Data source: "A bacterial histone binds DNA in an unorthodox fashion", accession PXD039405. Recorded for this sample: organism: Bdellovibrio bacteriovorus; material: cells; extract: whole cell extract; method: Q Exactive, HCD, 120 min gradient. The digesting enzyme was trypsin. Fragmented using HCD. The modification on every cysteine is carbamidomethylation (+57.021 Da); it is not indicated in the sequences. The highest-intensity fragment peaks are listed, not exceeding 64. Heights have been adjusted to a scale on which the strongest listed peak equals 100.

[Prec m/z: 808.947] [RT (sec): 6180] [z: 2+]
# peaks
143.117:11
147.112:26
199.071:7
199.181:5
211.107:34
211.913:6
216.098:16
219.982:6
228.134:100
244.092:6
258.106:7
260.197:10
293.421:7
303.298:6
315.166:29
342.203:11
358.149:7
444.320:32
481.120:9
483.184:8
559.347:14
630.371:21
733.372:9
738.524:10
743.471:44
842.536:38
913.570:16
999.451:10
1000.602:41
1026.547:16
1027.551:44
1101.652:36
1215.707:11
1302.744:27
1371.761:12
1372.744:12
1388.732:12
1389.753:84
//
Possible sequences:
1) VQSSNTSAVLADAIIK (confidence 0.99)
Elemental formula: C69H121N19O25
Theoretical neutral mass: 1615.8781 Da
Matched intensity: 73%
Cleavages seen: 12 of 15
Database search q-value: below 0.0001
Organism: Bdellovibrio bacteriovorus
Order taken from the database: V1-Q2, L10-A11, A13-I14
Interpreted peaks: 147.112 [y1]; 211.107 [b2-NH3]; 216.098 [int(QS)]; 228.134 [b2]; 260.197 [y2]; 315.166 [b3]; 444.320 [y4]; 559.347 [y5]; 743.471 [y7]; 842.536 [y8]; 913.570 [y9]; 1000.602 [y10]; 1101.652 [y11]; 1215.707 [y12]; 1302.744 [y13]; 1371.761 [y14-H2O]; 1372.744 [y14-NH3]; 1389.753 [y14]